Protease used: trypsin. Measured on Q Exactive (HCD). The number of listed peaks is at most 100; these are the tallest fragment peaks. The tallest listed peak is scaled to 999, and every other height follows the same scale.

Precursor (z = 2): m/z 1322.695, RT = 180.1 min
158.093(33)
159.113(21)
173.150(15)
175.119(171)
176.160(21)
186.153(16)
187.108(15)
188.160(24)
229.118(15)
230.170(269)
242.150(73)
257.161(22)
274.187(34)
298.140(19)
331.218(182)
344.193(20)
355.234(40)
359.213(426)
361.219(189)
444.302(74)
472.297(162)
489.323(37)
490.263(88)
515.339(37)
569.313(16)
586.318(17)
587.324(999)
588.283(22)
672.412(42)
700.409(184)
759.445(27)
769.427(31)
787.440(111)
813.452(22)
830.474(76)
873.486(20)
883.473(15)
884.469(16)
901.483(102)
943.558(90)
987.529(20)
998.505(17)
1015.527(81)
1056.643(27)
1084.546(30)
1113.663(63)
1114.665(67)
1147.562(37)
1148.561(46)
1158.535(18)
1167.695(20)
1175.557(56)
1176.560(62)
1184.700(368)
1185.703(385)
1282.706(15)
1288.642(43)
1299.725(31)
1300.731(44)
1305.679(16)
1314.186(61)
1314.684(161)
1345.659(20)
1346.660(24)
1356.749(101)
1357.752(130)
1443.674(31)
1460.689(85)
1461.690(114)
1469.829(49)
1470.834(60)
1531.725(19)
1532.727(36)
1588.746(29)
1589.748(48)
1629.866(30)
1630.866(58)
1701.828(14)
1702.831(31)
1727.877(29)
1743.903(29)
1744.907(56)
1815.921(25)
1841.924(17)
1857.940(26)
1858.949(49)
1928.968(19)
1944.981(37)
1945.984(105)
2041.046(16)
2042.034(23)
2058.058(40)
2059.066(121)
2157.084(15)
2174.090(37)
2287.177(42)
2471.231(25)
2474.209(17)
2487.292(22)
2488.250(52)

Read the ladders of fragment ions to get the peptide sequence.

The precursor is at m/z 1322.695, its charge is 2+, and its neutral mass is 2643.375 Da.

y ions: C-terminus first, starting mass water plus a proton (19.018):
y1 175.119: +156.101 = R
y2 274.187: +99.068 = V
y3 361.219: +87.032 = S
y4 490.263: +129.044 = E
y 830.474: +340.211 = residues not identified by this step
y 943.558: +113.084 = L/I
y 1056.643: +113.085 = L/I
y 1113.663: +57.020 = G
y 1184.700: +71.037 = A
y 1299.725: +115.025 = D
y 1356.749: +57.024 = G
y 1469.829: +113.080 = L/I
y 1629.866: +160.037 = C(+57.02)
y 1743.903: +114.037 = N
y 1857.940: +114.037 = N
y 1944.981: +87.041 = S
y 2058.058: +113.077 = L/I
From the final y ion to the full peptide (MH+): 586.32 = residues not identified by this step

The b-ion series, read from the N-terminus, with a start of 1.007 (one proton):
b1 359.213: +358.206 = E with the terminal +229.16
b2 472.297: +113.084 = L/I
b3 587.324: +115.027 = D
b4 700.409: +113.085 = L/I
b5 787.440: +87.031 = S
b6 901.483: +114.043 = N
b7 1015.527: +114.044 = N
b8 1175.557: +160.030 = C(+57.02)
b9 1288.642: +113.085 = L/I
b10 1345.659: +57.017 = G
b11 1460.689: +115.030 = D
b12 1531.725: +71.036 = A
b13 1588.746: +57.021 = G
b14 1701.828: +113.082 = L/I

From these steps alone: (+229.16)-ELDLSNNC(+57.02)LGDAGLL<340.211>ESVR. Any L could be I.

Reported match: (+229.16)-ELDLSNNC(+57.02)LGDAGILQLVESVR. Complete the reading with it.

Gap 340.211 -> QLV (340.211)
The peptide's calculated mass is 2643.374 Da.

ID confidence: 99%
Peak identities: 175.119 -> y1 | 274.187 -> y2 | 361.219 -> y3 | 490.263 -> y4 | 830.474 -> y7 | 943.558 -> y8 | 1056.643 -> y9 | 1113.663 -> y10 | 1184.700 -> y11 | 1299.725 -> y12 | 1356.749 -> y13 | 1469.829 -> y14 | 1629.866 -> y15 | 1743.903 -> y16 | 1857.940 -> y17 | 1944.981 -> y18 | 2058.058 -> y19 | 359.213 -> b1 | 472.297 -> b2 | 587.324 -> b3 | 700.409 -> b4 | 787.440 -> b5 | 901.483 -> b6 | 1015.527 -> b7 | 1175.557 -> b8 | 1288.642 -> b9 | 1345.659 -> b10 | 1460.689 -> b11 | 1531.725 -> b12 | 1588.746 -> b13 | 1701.828 -> b14 | 158.093 -> y1-NH3 | 257.161 -> y2-NH3 | 344.193 -> y3-NH3 | 813.452 -> y7-NH3 | 1282.706 -> y12-NH3 | 2041.046 -> y19-NH3 | 569.313 -> b3-H2O | 769.427 -> b5-H2O | 883.473 -> b6-H2O | 998.505 -> b7-NH3 | 1158.535 -> b8-NH3 | 1443.674 -> b11-NH3 | 331.218 -> a1 | 444.302 -> a2 | 672.412 -> a4 | 759.445 -> a5 | 873.486 -> a6 | 987.529 -> a7 | 1147.562 -> a8 | 1314.186 -> precursor-NH3²⁺ | 159.113 -> internal SV-CO | 187.108 -> internal SV | 229.118 -> internal LD | 242.150 -> internal LQ | 355.234 -> internal ILQ | 230.170 -> cleaved tag | 884.469 -> b6-H2O iso1 | 1114.665 -> y10 iso1 | 1148.561 -> a8 iso1 | 1176.560 -> b8 iso1 | 1185.703 -> y11 iso1 | 1300.731 -> y12 iso1 | 1314.684 -> precursor-NH3²⁺ iso1 | 1346.660 -> b10 iso1 | 1357.752 -> y13 iso1 | 1461.690 -> b11 iso1 | 1470.834 -> y14 iso1 | 1589.748 -> b13 iso1 | 1630.866 -> y15 iso1 | 1744.907 -> y16 iso1 | 1858.949 -> y17 iso1 | 2042.034 -> y19-NH3 iso1